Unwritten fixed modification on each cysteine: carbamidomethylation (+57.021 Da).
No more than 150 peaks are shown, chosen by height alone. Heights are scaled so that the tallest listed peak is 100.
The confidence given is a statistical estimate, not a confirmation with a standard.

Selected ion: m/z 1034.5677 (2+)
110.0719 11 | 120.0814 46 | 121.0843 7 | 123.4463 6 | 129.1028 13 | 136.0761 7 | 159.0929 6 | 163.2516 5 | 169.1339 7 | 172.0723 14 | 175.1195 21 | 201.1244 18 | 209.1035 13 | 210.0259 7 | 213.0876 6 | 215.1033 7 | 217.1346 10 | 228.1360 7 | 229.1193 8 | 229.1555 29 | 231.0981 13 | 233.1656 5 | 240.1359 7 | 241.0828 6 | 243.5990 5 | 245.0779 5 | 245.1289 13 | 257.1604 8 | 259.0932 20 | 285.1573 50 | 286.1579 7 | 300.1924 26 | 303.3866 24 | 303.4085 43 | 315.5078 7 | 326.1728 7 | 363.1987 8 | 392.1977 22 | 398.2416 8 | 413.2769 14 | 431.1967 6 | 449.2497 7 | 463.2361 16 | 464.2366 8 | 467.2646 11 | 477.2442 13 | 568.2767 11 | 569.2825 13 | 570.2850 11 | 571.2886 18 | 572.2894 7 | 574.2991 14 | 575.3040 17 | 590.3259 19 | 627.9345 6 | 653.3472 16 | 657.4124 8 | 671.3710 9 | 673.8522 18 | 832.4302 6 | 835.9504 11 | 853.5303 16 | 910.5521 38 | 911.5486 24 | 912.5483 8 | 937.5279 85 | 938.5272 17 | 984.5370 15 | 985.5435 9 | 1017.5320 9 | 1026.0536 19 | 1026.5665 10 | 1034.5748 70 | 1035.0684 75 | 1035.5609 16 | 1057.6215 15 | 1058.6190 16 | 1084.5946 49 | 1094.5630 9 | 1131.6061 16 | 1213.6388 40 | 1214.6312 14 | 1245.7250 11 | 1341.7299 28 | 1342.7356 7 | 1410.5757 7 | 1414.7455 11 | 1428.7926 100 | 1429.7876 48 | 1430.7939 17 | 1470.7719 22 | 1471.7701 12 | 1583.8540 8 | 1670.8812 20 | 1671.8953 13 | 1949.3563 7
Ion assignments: y1 (175.12) | y3 (363.20) | y4 (477.24) | y5 (590.33) | y8 (937.53) | y9 (1084.59) | y10 (1213.64) | y11 (1341.73) | y11^2+ (671.37) | y12 (1470.77) | y13 (1583.85) | y14 (1670.88) | y14^2+ (835.95) | b2 (172.07) | b3 (285.16) | b4 (398.24) | b9 (984.54) | b10 (1131.61) | b5-18 (467.26) | a3 (257.16) | p-17^2+ (1026.05) | internal-LS (201.12) | internal-FP-28 (217.13) | internal-LN (228.14) | internal-FP (245.13) | imm(H) (110.07) | imm(F) (120.08) | imm(F) M+1 (121.08) | b3 M+1 (286.16) | y8 M+1 (938.53) | b9 M+1 (985.54) | y11 M+1 (1342.74) | y12 M+1 (1471.77) | y14 M+1 (1671.90)
Candidates:
#1 NGLLSLEKEFPHILNSTR 99%
Modifications: none
Mass error: +4.6 ppm
Species: Drosophila melanogaster
Measured neutral mass: 2067.121 Da

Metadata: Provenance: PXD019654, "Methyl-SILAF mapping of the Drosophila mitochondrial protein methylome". Species: Drosophila melanogaster. Proteolysis: trypsin. Fragmentation by HCD.